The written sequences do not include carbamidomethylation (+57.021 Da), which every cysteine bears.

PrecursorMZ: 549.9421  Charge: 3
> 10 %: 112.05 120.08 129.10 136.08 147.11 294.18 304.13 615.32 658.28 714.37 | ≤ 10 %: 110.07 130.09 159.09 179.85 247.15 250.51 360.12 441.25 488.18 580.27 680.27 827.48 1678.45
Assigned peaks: {"136.08": "immonium Y", "120.08": "immonium F", "294.18": "y2", "615.32": "y5", "714.37": "y6", "147.11": "y1", "658.28": "b6", "129.10": "y1-H2O", "827.48": "y7", "130.09": "y1-NH3", "488.18": "internal-PM[Oxidation]DQ", "360.12": "internal-PM[Oxidation]D", "441.25": "y3"}
Call: LPM[Oxidation]DQGYIVSSFFK
Confidence in the match: 99%
Not ruled out: nothing close
PTMs: oxidation on M3
Calculated mass: 1646.8014 Da
Precursor mass error: +1.8 ppm
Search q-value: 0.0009
From protein: Uncharacterized protein (TPE_2369, S6A1Q5)
Measured neutral mass: 1646.804 Da

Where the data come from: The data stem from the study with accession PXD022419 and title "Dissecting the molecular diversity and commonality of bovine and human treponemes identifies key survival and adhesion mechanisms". Conditions of this sample: organism: Treponema pedis; material: cell pellet. The protease used was trypsin. These spectra were measured on Q Exactive.